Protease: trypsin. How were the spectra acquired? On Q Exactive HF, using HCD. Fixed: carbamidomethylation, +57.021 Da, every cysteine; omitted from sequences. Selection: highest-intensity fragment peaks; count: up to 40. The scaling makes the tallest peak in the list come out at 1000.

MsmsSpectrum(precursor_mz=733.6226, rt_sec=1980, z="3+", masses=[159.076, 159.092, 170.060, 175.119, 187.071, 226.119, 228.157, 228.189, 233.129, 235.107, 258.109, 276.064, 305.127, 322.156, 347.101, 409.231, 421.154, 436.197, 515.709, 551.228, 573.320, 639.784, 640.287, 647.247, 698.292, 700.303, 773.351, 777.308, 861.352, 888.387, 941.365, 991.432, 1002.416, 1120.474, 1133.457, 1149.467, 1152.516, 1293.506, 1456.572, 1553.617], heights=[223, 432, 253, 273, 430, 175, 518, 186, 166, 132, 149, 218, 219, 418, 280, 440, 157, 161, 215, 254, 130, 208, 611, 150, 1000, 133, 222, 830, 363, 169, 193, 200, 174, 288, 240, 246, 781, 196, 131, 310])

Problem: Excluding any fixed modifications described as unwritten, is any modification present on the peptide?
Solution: No, none.

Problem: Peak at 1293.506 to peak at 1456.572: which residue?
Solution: The interval measures 163.066 and matches tyrosine (Y), residue mass 163.063.

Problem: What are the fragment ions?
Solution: 175.119: y1 +R, 409.231: y3 +PH, 773.351: y6 +CGF, 888.387: y7 +D, 1002.416: y8 +N, 1133.457: y9 +M, 1293.506: y10 +C, 647.247: y10^2+, 1456.572: y11 +Y, 1553.617: y12 +P, 777.308: y12^2+, 187.071: b2 +GE, 258.109: b3 +A, 159.076: a2, 347.101: int ACD, 421.154: int PYC

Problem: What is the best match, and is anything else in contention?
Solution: GEACDIPYCMNDCGFPHR
Probability: 0.99

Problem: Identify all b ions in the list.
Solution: b2 and b3.

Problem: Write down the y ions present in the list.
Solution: y1, y3, y6, y7, y8, y9, y10, y11 and y12.